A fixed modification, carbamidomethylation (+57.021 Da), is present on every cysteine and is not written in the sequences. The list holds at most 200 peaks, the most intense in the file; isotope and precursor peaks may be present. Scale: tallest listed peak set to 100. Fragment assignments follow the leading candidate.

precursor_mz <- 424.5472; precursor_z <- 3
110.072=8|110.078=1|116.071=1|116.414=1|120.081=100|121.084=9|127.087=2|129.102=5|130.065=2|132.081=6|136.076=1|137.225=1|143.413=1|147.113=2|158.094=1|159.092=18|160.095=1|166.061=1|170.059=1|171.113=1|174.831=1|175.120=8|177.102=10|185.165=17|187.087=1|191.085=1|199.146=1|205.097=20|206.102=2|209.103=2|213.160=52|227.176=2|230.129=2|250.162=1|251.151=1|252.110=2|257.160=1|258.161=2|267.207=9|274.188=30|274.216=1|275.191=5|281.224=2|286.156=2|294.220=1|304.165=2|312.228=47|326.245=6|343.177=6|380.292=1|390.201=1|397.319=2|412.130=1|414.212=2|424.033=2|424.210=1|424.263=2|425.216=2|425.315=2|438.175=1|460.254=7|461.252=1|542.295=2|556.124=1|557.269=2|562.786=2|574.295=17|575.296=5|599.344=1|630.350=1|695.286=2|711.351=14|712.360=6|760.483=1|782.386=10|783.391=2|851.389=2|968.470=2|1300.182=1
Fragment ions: [(175.120, "y1 +R"), (274.188, "y2 +V"), (460.254, "y4 +GE"), (574.295, "y5 +N"), (711.351, "y6 +H"), (782.386, "y7 +A"), (968.470, "y8 +W"), (562.786, "y10++ +GV"), (205.097, "b2 +FG"), (304.165, "b3 +V"), (158.094, "y1-NH3"), (257.160, "y2-NH3"), (557.269, "y5-NH3"), (187.087, "b2-H2O"), (286.156, "b3-H2O"), (851.389, "b8-H2O"), (177.102, "a2"), (209.103, "int AH"), (252.110, "int HN"), (343.177, "int GVW"), (414.212, "int GVWA"), (438.175, "int HNGE"), (110.072, "imm. H"), (120.081, "imm. F"), (159.092, "imm. W"), (121.084, "imm. F isotope"), (160.095, "imm. W isotope"), (206.102, "b2 isotope"), (275.191, "y2 isotope"), (575.296, "y5 isotope"), (712.360, "y6 isotope"), (783.391, "y7 isotope")]
Suggested sequence: FGVWAHNGEVR, 0.99
Modifications: none; Calculated mass: 1270.6207 Da; Mass error: -0.7 ppm; Bond coverage: 9 of 10; Order not fixed by the main ion series: G8-E9

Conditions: Taxonomy: Homo sapiens. The spectra were recorded with HCD fragmentation.